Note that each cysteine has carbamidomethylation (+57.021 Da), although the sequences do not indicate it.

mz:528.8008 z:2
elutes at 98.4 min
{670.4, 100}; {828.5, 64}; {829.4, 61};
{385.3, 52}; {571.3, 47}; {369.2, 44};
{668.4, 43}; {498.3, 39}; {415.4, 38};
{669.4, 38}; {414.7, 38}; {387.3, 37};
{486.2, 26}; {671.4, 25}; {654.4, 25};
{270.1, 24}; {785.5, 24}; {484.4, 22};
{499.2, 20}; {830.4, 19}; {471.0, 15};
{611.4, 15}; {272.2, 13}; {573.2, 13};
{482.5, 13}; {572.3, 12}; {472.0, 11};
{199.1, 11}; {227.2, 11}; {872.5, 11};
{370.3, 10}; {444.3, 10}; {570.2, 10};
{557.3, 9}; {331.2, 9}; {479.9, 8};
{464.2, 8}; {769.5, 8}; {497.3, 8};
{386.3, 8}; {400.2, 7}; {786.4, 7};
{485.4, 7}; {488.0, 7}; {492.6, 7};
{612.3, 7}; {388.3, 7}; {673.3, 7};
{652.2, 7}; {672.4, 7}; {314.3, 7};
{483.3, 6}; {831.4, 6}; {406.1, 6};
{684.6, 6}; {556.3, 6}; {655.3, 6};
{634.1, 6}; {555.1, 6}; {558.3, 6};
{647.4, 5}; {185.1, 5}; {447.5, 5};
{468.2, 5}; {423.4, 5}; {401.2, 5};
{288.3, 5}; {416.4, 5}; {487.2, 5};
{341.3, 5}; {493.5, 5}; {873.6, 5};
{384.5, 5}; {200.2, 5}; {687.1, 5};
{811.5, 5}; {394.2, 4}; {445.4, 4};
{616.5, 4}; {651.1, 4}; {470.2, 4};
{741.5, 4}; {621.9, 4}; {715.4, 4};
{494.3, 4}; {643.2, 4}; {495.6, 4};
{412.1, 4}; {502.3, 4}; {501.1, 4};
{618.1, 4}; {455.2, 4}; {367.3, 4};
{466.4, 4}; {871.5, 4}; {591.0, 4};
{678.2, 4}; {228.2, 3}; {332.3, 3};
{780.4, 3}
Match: VVSVVSATER[Label:13C(6)15N(4)]
How sure: secure
Modified residues: a heavy SILAC label on R10; Monoisotopic mass: 1055.5850 Da; Error: +1.9 ppm; Share of listed intensity explained: 23%; Bond coverage: 6 of 9; Order taken from the database: S3-V4, T8-E9
Peaks accounted for:
185.1  y1
199.1  b2
385.3  b4
415.4  y3
416.4  y3 isotope
466.4  b5-H2O
468.2  y4-H2O
484.4  b5
485.4  b5 isotope
486.2  y4
487.2  y4 isotope
556.3  y5-NH3
571.3  b6
572.3  b6 isotope
573.2  y5
654.4  y6-H2O
872.5  b9
873.6  b9 isotope

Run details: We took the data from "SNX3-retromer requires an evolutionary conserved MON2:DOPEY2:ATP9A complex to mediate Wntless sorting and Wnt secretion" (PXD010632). Sample from Homo sapiens. Experimental condition: strain: RPE-1; material: cell lysate; extract: GFP nanotrap immunoprecipitation; silac channels: GFP (light), GFP-SNX3 (medium), GFP-SNX12 (heavy). Proteolytic enzyme: trypsin. MS instrument: LTQ Orbitrap Velos | fragmentation: CID. Low-resolution MS/MS; allow 0.5 m/z on fragment masses.